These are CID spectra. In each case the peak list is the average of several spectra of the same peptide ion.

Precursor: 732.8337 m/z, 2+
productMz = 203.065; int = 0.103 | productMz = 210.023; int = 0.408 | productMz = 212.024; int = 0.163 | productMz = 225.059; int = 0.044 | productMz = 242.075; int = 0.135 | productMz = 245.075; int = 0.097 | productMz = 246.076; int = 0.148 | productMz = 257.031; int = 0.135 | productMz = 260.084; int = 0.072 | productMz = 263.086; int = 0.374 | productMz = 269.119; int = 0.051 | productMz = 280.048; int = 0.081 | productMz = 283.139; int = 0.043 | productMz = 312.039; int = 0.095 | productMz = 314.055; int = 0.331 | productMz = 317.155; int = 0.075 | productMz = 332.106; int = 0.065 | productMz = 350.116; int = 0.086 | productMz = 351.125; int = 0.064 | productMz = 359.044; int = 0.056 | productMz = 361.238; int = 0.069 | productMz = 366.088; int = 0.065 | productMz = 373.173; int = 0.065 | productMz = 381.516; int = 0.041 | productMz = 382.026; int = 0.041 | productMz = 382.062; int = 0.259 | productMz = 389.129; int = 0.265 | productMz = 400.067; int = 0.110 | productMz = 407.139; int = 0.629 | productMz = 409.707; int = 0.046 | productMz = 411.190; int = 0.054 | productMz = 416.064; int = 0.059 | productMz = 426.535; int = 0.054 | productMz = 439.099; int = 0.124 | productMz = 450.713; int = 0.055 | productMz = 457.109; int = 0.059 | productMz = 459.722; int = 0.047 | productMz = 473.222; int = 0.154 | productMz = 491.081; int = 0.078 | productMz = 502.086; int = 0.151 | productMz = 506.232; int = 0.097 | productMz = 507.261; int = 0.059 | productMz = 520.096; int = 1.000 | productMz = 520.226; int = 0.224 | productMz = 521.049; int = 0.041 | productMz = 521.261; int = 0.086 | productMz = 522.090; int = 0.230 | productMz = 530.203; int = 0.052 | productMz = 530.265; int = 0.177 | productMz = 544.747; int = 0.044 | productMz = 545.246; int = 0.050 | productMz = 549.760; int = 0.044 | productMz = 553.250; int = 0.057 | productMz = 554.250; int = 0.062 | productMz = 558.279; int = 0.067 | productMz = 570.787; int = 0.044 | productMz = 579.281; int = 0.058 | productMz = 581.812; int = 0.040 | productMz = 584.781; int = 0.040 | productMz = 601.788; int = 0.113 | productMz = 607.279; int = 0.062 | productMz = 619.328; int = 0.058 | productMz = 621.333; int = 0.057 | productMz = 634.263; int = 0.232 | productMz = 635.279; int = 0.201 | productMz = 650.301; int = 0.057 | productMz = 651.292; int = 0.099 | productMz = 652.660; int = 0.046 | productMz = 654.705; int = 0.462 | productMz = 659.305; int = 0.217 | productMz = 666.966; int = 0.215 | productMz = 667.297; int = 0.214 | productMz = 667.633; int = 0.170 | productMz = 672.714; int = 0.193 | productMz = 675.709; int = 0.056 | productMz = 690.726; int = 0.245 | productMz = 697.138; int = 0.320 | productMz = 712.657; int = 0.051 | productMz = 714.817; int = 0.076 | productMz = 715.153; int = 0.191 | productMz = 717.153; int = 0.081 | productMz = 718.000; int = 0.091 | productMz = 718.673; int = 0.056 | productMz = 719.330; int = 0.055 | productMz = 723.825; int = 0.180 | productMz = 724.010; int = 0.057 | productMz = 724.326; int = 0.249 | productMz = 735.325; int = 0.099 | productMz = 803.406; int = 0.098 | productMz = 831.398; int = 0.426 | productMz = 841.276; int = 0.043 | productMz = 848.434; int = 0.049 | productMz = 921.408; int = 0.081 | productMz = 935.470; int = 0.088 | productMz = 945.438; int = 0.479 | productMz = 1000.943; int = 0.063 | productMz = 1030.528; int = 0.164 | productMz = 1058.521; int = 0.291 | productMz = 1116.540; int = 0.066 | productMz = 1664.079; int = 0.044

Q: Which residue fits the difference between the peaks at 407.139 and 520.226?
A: gap=113.087; residue=leucine or isoleucine (L/I); residue mass=113.084

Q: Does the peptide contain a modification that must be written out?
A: No modification to report.

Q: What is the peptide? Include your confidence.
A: SDFREPVNIGSDE
Chance of being right: 0.99

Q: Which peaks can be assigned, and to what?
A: 203.065 b2, 242.075 int. GSD-H2O, 245.075 y2-H2O, 260.084 int. GSD, 263.086 y2, 332.106 y3-H2O, 350.116 y3, 373.173 int. IGSD, 389.129 y4-H2O, 407.139 y4, 473.222 b8^2+, 506.232 b4, 520.226 y5, 530.265 int. FREP, 549.760 b10-NH3^2+, 558.279 b10^2+, 601.788 b11^2+, 607.279 a5, 634.263 y6, 635.279 b5, 650.301 b12-H2O^2+, 659.305 b12^2+, 723.825 p-H2O^2+, 724.326 p-NH3^2+, 803.406 a7, 831.398 b7, 945.438 b8, 1030.528 a9, 1058.521 b9